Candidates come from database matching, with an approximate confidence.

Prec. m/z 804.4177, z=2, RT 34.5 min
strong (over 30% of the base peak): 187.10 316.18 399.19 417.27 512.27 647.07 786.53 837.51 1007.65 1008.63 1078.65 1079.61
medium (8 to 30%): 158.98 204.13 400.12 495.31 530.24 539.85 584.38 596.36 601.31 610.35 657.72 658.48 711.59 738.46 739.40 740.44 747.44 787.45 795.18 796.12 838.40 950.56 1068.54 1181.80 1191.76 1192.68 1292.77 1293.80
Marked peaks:
ion	m/z
y2	204.13
y4	495.31
y5	610.35
y6	738.46
y7	837.51
y8	950.56
y9	1007.65
y10	1078.65
y10 2+	539.85
y11	1191.76
y11 2+	596.36
y12	1292.77
y12 2+	647.07
y13 2+	711.59
b2	187.10
b3	316.18
b4	417.27
b5	530.24
b6	601.31
b4-H2O	399.19
b5-H2O	512.27
b4-H2O iso1	400.12
y6 iso1	739.40
y7 iso1	838.40
y9 iso1	1008.63
y10 iso1	1079.61
y11 iso1	1192.68
y12 iso1	1293.80
Assignment: DAETLAGIVKDYQGK, very high, 99%
Modified residues: none
Chemical formula: C70H114N18O25
Calculated mass: 1606.8203 Da
Error: +0.4 ppm
Measured neutral mass: 1606.821 Da

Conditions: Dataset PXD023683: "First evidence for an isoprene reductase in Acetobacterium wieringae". Conditions of this sample: organism: enrichment culture (Acetobacterium wieringae and Comamonas sp.); material: cells; medium: H2/bicarbonate minimal medium; treatment: no isoprene; time: 10 days. Digestion was done with trypsin. Spectra were acquired by HCD fragmentation; the instrument was Orbitrap Fusion Lumos. MS2 resolution: low (0.5 m/z tolerance).